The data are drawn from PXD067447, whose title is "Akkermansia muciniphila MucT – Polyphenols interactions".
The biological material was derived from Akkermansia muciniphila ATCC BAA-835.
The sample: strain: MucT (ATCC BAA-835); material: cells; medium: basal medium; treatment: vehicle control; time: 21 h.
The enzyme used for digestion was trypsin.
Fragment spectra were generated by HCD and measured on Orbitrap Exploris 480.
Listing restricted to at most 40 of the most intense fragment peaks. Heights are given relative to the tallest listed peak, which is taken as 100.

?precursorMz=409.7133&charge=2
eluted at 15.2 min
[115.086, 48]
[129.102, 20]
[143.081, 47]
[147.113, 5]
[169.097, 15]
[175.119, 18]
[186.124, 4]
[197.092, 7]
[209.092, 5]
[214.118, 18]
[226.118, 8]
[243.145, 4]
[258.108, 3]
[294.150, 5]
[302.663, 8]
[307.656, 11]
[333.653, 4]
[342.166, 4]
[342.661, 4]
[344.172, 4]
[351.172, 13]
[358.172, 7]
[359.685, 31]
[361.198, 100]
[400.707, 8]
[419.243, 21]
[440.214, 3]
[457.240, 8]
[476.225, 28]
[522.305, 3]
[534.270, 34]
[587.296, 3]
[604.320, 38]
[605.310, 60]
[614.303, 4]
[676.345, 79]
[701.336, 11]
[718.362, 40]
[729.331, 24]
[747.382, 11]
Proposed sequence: AAAADMLR - firm
Modified residues: none | Monoisotopic mass: 817.4116 Da | Share of listed intensity explained: 47% | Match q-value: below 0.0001 | Precursor neutral mass: 817.412 Da
Ion assignments: [(676.345, "y6+"), (605.310, "y5+"), (115.086, "a2+"), (143.081, "b2+"), (534.270, "y4+"), (419.243, "y3+"), (214.118, "b3+"), (175.119, "y1+"), (747.382, "y7+"), (400.707, "p-H2O++"), (294.150, "y5-H2O++"), (186.124, "a3+"), (587.296, "y5-H2O+"), (258.108, "internal-AAD")]